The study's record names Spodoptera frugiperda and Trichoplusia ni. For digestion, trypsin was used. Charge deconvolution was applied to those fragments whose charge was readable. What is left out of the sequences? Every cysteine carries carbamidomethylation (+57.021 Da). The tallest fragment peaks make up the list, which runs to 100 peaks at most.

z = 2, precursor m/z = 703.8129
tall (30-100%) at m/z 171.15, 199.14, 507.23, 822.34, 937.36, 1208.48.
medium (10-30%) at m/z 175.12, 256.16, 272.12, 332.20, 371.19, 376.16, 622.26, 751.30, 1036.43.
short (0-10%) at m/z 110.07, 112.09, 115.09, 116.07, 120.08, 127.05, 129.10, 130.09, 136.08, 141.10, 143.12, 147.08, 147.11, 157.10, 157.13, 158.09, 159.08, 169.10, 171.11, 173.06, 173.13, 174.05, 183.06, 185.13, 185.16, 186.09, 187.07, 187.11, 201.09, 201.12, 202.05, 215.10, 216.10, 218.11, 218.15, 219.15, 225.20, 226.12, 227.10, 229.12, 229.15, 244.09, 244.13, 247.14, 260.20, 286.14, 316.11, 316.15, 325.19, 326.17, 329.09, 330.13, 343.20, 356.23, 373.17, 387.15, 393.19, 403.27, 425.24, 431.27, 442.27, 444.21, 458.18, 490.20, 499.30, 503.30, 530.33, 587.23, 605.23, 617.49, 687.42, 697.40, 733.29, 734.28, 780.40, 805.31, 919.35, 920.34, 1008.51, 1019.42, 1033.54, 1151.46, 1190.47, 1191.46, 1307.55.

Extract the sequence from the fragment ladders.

For the precursor at m/z 703.8129 in charge state 2+, the neutral mass is 1405.611 Da.

y series, reading in from the C-terminus, initial value water plus a proton (19.018):
y1 175.12: +156.10 = R
y 393.19: +218.07 = tentatively A + M(+15.99), or M + S, order unknown
y 507.23: +114.04 = N
y 622.26: +115.03 = D
y 751.30: +129.04 = E
y 822.34: +71.04 = A
y 937.36: +115.02 = D
y 1036.43: +99.07 = V
y 1151.46: +115.03 = D
y 1208.48: +57.02 = G
y 1307.55: +99.07 = V
From the last y ion to the intact peptide (MH+): 99.07 = V

b series from the N-terminal end, starting value H+ (1.007):
b2 199.14: +198.13 = possibly V + V
b4 371.19: +172.05 = tentatively D + G, order unknown

Combined: VVGDVDAEDN<218.07>R. These steps give only the mass of each gap.

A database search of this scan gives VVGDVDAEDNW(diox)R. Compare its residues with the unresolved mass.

218.07 = W(diox) (calculated 218.069)
Whole peptide: calculated 1405.611 Da, measured 1405.611.

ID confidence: highly likely
Matched peaks: {"y1 +R": 175.12, "y2 +W(diox)": 393.19, "y3 +N": 507.23, "y4 +D": 622.26, "y5 +E": 751.30, "y6 +A": 822.34, "y7 +D": 937.36, "y8 +V": 1036.43, "y9 +D": 1151.46, "y10 +G": 1208.48, "y11 +V": 1307.55, "b2 +VV": 199.14, "b4 +GD": 371.19, "y1-NH3": 158.09, "y2-NH3": 376.16, "y3-NH3": 490.20, "y4-NH3": 605.23, "y5-H2O": 733.29, "y5-NH3": 734.28, "y6-NH3": 805.31, "y7-H2O": 919.35, "y7-NH3": 920.34, "y10-H2O": 1190.47, "y10-NH3": 1191.46, "a2": 171.15, "a4": 343.20, "int VG-CO": 129.10, "int VG": 157.10, "int DA-CO": 159.08, "int GD": 173.06, "int DA": 187.07, "int DV-CO": 187.11, "int AE": 201.09, "int DV": 215.10, "int VGD": 272.12, "int VDA": 286.14, "int DAE": 316.11, "int DVD": 330.13, "int GDVD": 387.15, "immonium R-NH3": 112.09}